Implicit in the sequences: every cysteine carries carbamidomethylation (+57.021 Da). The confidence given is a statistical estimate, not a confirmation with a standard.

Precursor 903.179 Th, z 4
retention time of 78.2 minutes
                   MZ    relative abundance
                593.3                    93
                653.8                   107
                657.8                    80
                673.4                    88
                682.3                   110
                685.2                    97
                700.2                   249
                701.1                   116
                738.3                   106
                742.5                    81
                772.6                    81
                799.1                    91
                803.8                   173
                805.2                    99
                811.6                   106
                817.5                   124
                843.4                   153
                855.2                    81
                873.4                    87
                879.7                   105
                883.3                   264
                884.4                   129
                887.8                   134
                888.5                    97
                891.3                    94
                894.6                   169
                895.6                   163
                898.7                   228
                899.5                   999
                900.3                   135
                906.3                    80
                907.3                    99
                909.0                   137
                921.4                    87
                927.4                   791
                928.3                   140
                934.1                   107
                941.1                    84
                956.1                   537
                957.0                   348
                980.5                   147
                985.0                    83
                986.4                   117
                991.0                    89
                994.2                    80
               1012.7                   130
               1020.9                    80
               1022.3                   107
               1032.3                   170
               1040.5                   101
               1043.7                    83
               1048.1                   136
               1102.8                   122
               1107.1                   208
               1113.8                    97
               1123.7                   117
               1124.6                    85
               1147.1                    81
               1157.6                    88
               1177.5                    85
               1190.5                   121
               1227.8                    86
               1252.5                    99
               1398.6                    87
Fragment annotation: 673.4 y_6 | 1398.6 y_12 | 927.4 y_18^2 | 1102.8 y_21^2 | 956.1 y_28^3 | 772.6 b_15^2 | 879.7 b_17^2
Interpretation: QLEM[+15.9949]GGLSPAGDM[+15.9949]SHVDAAAAAVPLSYQHPSVDQK (prob. 90%)
Modified residues: oxidation on M4 and oxidation on M13; Theoretical neutral mass: 3608.6875 Da; Intensity explained: 19%; Cleavages seen: 6 of 34; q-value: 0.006; Protein: Centriole and centriolar satellite protein OFD1 (OFD1, O75665); Neutral mass: 3608.687 Da

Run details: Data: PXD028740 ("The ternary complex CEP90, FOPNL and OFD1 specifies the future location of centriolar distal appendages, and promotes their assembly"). Biological source: Homo sapiens. Sample conditions: strain: HEK293 Flp-In T-REx; material: centrosome-nucleus complexes; extract: streptavidin pull-down (BioID). Digestion: trypsin. Precursors were fragmented using CID; instrument: Orbitrap Fusion. The fragment scans are low resolution (about ±0.5 m/z).